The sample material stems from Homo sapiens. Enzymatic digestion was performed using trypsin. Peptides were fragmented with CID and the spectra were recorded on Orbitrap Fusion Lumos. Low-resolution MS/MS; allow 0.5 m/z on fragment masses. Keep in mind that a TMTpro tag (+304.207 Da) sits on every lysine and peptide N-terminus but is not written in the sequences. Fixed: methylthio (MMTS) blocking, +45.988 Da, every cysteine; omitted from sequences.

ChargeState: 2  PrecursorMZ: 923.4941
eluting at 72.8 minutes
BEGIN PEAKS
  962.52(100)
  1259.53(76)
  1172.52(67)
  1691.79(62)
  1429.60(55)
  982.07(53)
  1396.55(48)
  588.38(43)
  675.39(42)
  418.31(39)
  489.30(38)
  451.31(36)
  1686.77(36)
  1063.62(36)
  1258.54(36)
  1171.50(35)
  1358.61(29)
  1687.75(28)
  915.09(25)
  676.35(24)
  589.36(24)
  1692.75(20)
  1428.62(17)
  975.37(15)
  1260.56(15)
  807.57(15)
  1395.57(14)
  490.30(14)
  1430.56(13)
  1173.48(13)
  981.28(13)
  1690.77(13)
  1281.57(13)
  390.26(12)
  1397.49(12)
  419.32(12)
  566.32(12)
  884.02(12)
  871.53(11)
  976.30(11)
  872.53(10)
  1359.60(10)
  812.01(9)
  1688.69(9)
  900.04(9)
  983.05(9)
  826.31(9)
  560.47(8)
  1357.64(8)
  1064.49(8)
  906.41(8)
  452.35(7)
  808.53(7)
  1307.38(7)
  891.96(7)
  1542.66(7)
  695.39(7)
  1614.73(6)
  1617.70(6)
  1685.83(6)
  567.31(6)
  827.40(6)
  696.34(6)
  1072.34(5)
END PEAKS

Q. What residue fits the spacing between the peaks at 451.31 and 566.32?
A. Peak-to-peak difference 115.01; matches aspartate (D), residue mass 115.03.

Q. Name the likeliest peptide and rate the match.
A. {"LAVSPVCMEDK": "99%"}

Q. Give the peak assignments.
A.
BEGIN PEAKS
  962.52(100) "none"
  1259.53(76) "none"
  1172.52(67) "none"
  1691.79(62) "none"
  1429.60(55) "none"
  982.07(53) "none"
  1396.55(48) "none"
  588.38(43) "b3"
  675.39(42) "b4"
  418.31(39) "b1"
  489.30(38) "b2"
  451.31(36) "y1"
  1686.77(36) "none"
  1063.62(36) "none"
  1258.54(36) "y8"
  1171.50(35) "y7"
  1358.61(29) "none"
  1687.75(28) "none"
  915.09(25) "none"
  676.35(24) "b4 13C"
  589.36(24) "none"
  1692.75(20) "none"
  1428.62(17) "y10"
  975.37(15) "y5"
  1260.56(15) "none"
  807.57(15) "none"
  1395.57(14) "b10"
  490.30(14) "b2 13C"
  1430.56(13) "none"
  1173.48(13) "none"
  981.28(13) "none"
  1690.77(13) "none"
  1281.57(13) "none"
  390.26(12) "a1"
  1397.49(12) "none"
  419.32(12) "b1 13C"
  566.32(12) "y2"
  884.02(12) "none"
  871.53(11) "b6"
  976.30(11) "y5 13C"
  872.53(10) "none"
  1359.60(10) "none"
  812.01(9) "none"
  1688.69(9) "none"
  900.04(9) "none"
  983.05(9) "none"
  826.31(9) "y4"
  560.47(8) "a3"
  1357.64(8) "y9"
  1064.49(8) "none"
  906.41(8) "none"
  452.35(7) "y1 13C"
  808.53(7) "none"
  1307.38(7) "none"
  891.96(7) "none"
  1542.66(7) "none"
  695.39(7) "y3"
  1614.73(6) "none"
  1617.70(6) "none"
  1685.83(6) "none"
  567.31(6) "none"
  827.40(6) "y4 13C"
  696.34(6) "none"
  1072.34(5) "none"
END PEAKS

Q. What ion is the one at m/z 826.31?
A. mz=826.31; ion=y4; description=the last 4 residues (MEDK), charge 1+